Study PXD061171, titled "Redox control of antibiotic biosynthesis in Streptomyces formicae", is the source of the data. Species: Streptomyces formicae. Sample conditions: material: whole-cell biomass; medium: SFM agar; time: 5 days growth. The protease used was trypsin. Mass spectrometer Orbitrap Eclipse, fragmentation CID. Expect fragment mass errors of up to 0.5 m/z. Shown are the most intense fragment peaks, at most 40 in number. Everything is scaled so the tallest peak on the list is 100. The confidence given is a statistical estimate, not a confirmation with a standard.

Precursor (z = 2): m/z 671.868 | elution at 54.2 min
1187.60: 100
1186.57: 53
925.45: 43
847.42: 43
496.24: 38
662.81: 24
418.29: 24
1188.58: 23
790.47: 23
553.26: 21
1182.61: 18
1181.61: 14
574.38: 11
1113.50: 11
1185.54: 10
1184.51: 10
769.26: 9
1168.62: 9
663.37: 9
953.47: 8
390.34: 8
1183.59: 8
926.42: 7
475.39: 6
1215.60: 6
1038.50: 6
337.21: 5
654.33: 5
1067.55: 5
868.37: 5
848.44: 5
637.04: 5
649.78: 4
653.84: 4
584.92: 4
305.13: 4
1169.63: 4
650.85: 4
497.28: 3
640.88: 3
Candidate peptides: {"[TMTpro]-LGVSEYNTR": "99%"}
PTMs: a TMTpro tag on the N-terminus
Calculated mass: 1341.7213 Da
Intensity explained: 33%
Cleavages seen: 7 of 8
Taxon: Streptomyces formicae
Precursor neutral mass: 1341.721 Da
Order not shown by the fragments: S4-E5
Annotation: b1 (418.29) | b2 (475.39) | y4 (553.26) | b3 (574.38) | precursor-H2O++ (662.81) | y6 (769.26) | b5 (790.47) | y7 (868.37) | y8 (925.45) | y8 M+1 (926.42) | b6 (953.47) | b7 (1067.55) | b8 (1168.62) | b8 M+1 (1169.63)